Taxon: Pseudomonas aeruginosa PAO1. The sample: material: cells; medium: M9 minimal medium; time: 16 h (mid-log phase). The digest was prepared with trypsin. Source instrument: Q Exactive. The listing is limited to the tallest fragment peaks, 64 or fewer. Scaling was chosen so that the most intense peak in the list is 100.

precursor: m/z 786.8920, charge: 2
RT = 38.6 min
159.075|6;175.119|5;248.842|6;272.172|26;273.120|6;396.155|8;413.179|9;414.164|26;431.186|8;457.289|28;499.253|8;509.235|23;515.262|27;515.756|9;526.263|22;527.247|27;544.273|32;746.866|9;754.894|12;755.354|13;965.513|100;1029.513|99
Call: TGTGNLPVM(ox)NDGKPR (fairly confident)
Monoisotopic mass: 1571.7726 Da | Precursor mass error: -2.0 ppm | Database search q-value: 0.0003 | Source protein: Porin D (oprD, P32722) | Residues: 103-117 | Taxon: Pseudomonas aeruginosa
Interpreted peaks: 175.12: y1 | 272.17: y2 | 457.29: y4 | 1029.51: y9 | 515.26: y9²⁺ | 159.08: b2 | 431.19: b5 | 544.27: b6 | 965.51: y9-CH4SO | 413.18: b5-H2O | 414.16: b5-NH3 | 526.26: b6-H2O | 527.25: b6-NH3 | 754.89: prec-CH4SO²⁺ | 273.12: internal TGN